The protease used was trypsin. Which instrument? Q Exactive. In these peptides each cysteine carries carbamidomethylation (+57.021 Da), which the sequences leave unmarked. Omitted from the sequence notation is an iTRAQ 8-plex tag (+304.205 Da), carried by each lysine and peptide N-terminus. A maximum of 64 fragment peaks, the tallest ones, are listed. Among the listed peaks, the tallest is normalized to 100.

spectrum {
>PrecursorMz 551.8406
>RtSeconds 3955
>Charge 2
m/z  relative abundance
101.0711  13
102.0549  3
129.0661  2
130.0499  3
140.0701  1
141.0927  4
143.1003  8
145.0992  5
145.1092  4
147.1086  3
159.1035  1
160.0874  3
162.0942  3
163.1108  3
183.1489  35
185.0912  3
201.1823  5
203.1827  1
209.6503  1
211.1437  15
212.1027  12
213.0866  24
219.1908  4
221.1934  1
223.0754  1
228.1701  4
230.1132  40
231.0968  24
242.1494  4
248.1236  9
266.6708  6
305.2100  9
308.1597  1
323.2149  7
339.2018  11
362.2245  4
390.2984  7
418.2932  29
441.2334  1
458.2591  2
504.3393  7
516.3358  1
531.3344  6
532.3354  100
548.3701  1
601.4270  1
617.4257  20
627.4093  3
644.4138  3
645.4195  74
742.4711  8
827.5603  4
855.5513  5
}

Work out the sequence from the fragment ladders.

The precursor sits at m/z 551.8406 with charge 2+, so the neutral mass is 1101.667 Da.

The b ions, taken from the N-terminus, build up from a proton (1.007):
b1 418.2932: +417.2859 = L/I with the terminal +304.21
b2 532.3354: +114.0422 = N
b3 645.4195: +113.0841 = L/I
b4 742.4711: +97.0516 = P
b5 855.5513: +113.0802 = L/I
Subtracting water and the last b ion from MH+: 229.11 = a gap, perhaps Q + T

Together the steps give LNLPL[229.11 Da], with each open stretch written as its mass. Read L as L or I.

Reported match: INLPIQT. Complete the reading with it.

QT weighs 229.106, for the gap of 229.11.
Its calculated mass is 1101.670 Da, and the precursor gives 1101.667.

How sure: 95%
Fragment assignments:
248.12 → y2
458.26 → y4
418.29 → b1
532.34 → b2
645.42 → b3
742.47 → b4
855.55 → b5
102.05 → y1-H2O
230.11 → y2-H2O
231.10 → y2-NH3
441.23 → y4-NH3
627.41 → b3-H2O
390.30 → a1
504.34 → a2
617.43 → a3
827.56 → a5
183.15 → int. LP-CO
211.14 → int. LP
242.15 → int. IQ
339.20 → int. PIQ
101.07 → immonium Q
305.21 → tag ion